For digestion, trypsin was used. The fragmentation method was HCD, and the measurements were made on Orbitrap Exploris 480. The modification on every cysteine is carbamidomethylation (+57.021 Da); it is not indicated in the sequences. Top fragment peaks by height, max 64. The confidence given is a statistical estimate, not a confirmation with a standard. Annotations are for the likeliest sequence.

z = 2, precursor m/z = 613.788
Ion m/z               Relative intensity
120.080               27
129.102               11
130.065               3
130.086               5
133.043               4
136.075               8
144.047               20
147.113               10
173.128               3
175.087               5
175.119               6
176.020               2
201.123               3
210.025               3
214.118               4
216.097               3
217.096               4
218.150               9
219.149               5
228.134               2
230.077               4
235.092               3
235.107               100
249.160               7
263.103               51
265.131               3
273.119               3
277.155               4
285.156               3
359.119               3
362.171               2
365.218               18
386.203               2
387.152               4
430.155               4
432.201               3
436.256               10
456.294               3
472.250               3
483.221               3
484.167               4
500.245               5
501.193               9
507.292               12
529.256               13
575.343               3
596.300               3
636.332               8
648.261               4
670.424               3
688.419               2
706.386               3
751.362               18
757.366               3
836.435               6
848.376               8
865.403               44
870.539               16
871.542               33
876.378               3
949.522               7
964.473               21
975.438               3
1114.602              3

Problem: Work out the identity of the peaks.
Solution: 147.113 [y1] | 218.150 [y2] | 365.218 [y3] | 436.256 [y4] | 507.292 [y5] | 636.332 [y6] | 751.362 [y7] | 865.403 [y8] | 964.473 [y9] | 263.103 [b2] | 362.171 [b3] | 129.102 [y1-18] | 130.086 [y1-17] | 201.123 [y2-17] | 848.376 [y8-17] | 235.107 [a2] | 214.118 [internal VN] | 230.077 [internal ND] | 359.119 [internal NDE] | 387.152 [internal DEAA] | 430.155 [internal NDEA] | 120.080 [imm F]

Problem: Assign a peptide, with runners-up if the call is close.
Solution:
- DFVNDEAAFAK, probability 99%

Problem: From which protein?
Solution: EF-hand domain-containing protein (LOC100800510, I1MIA8, Glycine max), residues 13 to 23.

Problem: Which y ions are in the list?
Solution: y1, y2, y3, y4, y5, y6, y7, y8 and y9.

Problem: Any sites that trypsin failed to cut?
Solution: No site was missed.